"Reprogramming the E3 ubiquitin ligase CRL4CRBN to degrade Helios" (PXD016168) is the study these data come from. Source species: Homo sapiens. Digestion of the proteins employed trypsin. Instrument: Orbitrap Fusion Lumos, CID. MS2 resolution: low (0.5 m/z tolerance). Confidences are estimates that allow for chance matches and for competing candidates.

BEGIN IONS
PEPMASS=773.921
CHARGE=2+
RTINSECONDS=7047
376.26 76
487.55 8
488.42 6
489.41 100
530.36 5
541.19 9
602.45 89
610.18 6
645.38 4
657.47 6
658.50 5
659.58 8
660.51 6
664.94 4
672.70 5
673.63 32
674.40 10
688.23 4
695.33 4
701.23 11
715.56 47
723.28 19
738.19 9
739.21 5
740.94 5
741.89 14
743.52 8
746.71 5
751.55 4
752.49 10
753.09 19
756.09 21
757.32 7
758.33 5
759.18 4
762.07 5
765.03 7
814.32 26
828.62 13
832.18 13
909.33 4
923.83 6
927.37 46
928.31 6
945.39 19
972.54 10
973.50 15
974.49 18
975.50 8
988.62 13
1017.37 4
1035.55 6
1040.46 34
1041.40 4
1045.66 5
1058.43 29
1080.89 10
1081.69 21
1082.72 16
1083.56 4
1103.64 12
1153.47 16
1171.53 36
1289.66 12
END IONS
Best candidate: EQGEDC[Carbamidomethyl]LLLLK[TMT6plex] [secure]
Molecular formula: C64[13C]4H116N15[15N]O22S | Monoisotopic mass: 1545.8275 Da | Explained intensity: 61% | Cleavages seen: 8 of 10 | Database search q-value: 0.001 | Protein match: Kinetochore-associated protein 1 (KNTC1, P50748) | Position in protein: 906-916 | Neutral mass: 1545.827 Da | Residues whose order the peaks leave open: E1-Q2, G3-E4
Ion assignments:
y1	376.26
y2	489.41
y3	602.45
y4	715.56
y5	828.62
y6	988.62
y7	1103.64
y9	1289.66
y9^2	645.38
b7	832.18
b8	945.39
b9	1058.43
b10	1171.53
b5-H2O	541.19
b6-H2O	701.23
b7-H2O	814.32
b8-H2O	927.37
b9-H2O	1040.46
b10-H2O	1153.47
prec-H2O^2	765.03